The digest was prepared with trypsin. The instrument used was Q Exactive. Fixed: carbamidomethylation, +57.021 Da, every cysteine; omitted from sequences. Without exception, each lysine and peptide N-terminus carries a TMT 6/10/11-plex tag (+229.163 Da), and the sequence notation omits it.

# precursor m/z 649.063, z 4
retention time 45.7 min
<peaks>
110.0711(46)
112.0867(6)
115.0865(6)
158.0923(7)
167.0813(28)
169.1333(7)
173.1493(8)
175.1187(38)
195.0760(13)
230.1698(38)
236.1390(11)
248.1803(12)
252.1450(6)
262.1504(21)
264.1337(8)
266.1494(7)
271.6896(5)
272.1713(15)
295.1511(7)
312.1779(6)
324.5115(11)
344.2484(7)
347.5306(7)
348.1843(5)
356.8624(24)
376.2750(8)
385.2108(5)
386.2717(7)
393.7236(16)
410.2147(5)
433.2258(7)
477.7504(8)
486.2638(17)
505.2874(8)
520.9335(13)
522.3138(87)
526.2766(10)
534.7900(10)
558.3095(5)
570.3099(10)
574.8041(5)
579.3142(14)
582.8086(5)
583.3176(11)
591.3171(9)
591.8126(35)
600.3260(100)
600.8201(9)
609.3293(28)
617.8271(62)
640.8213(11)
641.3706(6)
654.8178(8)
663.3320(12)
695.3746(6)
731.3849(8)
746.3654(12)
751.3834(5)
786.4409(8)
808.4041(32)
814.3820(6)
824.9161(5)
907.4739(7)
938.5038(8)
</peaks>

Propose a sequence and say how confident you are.
RREDQGPPCPS(ph)PVGGGDPLHR (firm)

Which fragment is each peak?
y1 +R = 175.1187, y2 +H = 312.1779, y4 +PL = 522.3138, y7 +GGD = 751.3834, y8 +G = 808.4041, y9 +V = 907.4739, b1 +R = 386.2717, b2²⁺ +R = 271.6896, b4 +ED = 786.4409, b4²⁺ = 393.7236, b6²⁺ +QG = 486.2638, b6³⁺ = 324.5115, b7²⁺ +P = 534.7900, b7³⁺ = 356.8624, b8²⁺ +P = 583.3176, b9²⁺ +C = 663.3320, y1-NH3 = 158.0923, y2-NH3 = 295.1511, y4-NH3 = 505.2874, b4-NH3²⁺ = 385.2108, b6-NH3²⁺ = 477.7504, b7-NH3²⁺ = 526.2766, b8-NH3²⁺ = 574.8041, b9-NH3²⁺ = 654.8178, b11-H3PO4²⁺ = 746.3654, imm H = 110.0711, imm R-NH3 = 112.0867, cleaved tag = 230.1698